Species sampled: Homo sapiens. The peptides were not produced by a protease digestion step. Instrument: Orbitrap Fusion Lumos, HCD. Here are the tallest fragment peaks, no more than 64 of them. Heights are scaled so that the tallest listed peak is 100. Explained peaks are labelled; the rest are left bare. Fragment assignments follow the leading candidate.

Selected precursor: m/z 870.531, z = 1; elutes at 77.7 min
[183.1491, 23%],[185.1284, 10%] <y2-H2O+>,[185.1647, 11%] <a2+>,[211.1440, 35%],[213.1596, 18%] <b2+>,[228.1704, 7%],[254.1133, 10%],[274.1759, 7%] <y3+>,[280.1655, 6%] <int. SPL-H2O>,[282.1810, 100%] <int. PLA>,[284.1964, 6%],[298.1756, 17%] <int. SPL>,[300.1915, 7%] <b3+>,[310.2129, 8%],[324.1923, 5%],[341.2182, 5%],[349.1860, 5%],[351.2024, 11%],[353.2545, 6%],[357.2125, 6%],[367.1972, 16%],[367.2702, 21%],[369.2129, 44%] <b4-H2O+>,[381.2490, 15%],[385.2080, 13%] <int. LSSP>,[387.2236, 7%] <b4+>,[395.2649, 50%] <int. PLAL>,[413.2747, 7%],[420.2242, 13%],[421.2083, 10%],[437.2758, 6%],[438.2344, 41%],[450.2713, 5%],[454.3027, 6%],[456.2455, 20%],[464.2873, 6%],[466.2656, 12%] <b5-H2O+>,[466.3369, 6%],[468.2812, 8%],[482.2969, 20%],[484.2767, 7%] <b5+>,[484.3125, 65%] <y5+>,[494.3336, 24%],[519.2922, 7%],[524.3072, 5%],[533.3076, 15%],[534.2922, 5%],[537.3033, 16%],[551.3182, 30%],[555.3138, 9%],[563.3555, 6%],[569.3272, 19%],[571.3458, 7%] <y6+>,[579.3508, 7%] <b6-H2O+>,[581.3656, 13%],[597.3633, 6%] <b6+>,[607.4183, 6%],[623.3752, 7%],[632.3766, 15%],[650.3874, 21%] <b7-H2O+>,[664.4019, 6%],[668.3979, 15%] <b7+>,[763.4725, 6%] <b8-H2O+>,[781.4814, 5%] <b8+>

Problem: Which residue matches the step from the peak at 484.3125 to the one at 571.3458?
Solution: It works out to 87.0333, which fits serine (S) (residue mass 87.0320).

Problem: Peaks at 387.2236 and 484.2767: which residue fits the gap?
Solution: The gap is 97.0531, which matches proline (P), residue mass 97.0528.

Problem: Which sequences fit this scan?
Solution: VLSSPLALA - near certain

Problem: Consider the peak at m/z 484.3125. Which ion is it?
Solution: The signal at m/z 484.3125 corresponds to y5+, namely the last 5 residues (PLALA), charge 1+.

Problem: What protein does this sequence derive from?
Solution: HLA class II histocompatibility antigen, DR beta 4 chain (HLA-DRB4, P13762), residues 21 to 29 (shared; other genes: 1).

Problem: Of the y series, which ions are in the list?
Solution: y3, y5 and y6.